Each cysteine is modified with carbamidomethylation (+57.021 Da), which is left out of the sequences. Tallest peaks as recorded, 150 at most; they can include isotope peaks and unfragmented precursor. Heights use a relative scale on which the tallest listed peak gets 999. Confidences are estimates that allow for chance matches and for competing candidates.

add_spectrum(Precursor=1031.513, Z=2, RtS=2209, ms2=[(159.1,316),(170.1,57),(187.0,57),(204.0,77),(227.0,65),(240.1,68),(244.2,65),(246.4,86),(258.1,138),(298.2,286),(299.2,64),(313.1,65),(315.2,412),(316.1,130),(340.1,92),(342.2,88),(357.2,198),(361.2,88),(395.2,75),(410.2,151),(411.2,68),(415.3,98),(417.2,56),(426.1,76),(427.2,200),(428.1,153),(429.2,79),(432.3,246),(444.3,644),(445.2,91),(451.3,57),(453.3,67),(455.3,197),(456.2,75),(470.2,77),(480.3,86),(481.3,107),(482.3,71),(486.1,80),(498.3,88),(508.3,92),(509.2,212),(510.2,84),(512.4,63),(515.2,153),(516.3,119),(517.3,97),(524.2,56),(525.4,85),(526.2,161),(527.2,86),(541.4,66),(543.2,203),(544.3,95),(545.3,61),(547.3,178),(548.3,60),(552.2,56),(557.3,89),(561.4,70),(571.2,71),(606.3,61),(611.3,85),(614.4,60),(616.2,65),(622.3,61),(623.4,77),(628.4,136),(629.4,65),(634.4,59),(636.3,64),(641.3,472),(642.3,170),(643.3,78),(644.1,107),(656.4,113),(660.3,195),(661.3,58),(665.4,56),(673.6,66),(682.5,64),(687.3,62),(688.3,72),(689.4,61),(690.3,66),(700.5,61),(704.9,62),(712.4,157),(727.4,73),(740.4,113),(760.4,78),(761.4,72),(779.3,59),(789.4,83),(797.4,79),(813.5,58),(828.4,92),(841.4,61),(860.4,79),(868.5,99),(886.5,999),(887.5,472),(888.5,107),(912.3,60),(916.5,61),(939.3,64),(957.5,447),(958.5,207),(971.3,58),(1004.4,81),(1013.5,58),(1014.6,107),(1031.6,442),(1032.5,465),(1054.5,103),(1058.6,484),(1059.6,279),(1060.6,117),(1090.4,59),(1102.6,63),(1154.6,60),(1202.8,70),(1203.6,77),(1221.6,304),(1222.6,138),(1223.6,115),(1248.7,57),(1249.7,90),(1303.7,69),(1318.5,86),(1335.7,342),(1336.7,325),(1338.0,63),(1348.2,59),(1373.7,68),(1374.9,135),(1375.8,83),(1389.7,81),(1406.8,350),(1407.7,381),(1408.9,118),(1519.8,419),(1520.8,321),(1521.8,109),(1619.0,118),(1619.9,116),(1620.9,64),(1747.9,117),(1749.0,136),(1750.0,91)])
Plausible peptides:
1) WQEVLANYTAPELDADVK | near certain, 99%
Modified residues: none | Monoisotopic mass: 2061.0055 Da | Intensity explained: 50% | Cleavages seen: 14 of 17 | Measured neutral mass: 2061.011 Da | Order not fixed by the main ion series: W1-Q2, D16-K18
Marked peaks:
361.2  y3
432.3  y4
547.3  y5
660.3  y6
789.4  y7
886.5  y8
957.5  y9
1058.6  y10
1221.6  y11
611.3  y11++
1335.7  y12
1406.8  y13
1519.8  y14
1619.0  y15
1747.9  y16
315.2  b2
444.3  b3
543.2  b4
656.4  b5
727.4  b6
841.4  b7
1004.4  b8
415.3  y4-NH3
868.5  y8-H2O
1203.6  y11-H2O
1389.7  y13-NH3
298.2  b2-NH3
426.1  b3-H2O
427.2  b3-NH3
526.2  b4-NH3
515.2  a4
628.4  a5
813.5  a7
445.2  b3 iso1
544.3  b4 iso1
548.3  y5 iso1
661.3  y6 iso1
887.5  y8 iso1
958.5  y9 iso1
1059.6  y10 iso1
1222.6  y11 iso1
1336.7  y12 iso1
1407.7  y13 iso1
1520.8  y14 iso1
1619.9  y15 iso1
1749.0  y16 iso1

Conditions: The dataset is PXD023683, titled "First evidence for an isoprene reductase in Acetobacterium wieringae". Experimental condition: organism: enrichment culture (Acetobacterium wieringae and Comamonas sp.); material: cells; medium: H2/bicarbonate minimal medium; treatment: isoprene; time: 10 days. The proteins had been digested by trypsin. The mass spectrometer used was Orbitrap Fusion Lumos, with HCD as the fragmentation method. Expect fragment mass errors of up to 0.5 m/z.